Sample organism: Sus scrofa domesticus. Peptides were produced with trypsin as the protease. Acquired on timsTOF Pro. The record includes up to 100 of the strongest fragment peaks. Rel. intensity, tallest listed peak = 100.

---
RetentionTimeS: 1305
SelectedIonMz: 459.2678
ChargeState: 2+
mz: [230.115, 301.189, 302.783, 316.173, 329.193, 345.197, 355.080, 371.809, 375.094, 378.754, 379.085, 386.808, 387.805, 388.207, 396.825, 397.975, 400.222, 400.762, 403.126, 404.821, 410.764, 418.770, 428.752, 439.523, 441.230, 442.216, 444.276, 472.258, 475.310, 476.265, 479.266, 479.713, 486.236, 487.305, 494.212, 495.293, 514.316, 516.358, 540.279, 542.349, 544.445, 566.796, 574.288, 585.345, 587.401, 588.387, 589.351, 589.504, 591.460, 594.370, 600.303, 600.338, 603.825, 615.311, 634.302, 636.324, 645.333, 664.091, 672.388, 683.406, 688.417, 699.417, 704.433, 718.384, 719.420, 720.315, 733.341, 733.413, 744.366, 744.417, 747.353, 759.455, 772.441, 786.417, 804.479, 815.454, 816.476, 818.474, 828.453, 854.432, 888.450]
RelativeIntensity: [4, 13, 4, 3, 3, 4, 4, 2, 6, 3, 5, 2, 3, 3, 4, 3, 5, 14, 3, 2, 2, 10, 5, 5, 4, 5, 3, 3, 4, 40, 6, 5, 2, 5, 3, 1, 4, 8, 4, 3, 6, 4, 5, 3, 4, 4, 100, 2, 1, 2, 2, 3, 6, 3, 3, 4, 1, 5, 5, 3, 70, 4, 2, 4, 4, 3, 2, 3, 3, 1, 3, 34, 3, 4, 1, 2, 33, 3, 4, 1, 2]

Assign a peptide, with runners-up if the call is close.
1. TGAVIMAVR | 98%

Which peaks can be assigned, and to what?
476.265 [y4], 589.351 [y5], 688.417 [y6], 759.455 [y7], 816.476 [y8], 230.115 [b3]

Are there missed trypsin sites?
Missed cleavages: none.

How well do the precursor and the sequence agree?
The error is +5.0 ppm, given a calculated m/z of 459.2655.

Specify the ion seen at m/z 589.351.
The ion y5 accounts for m/z 589.351: the last 5 residues (IMAVR), charge 1+.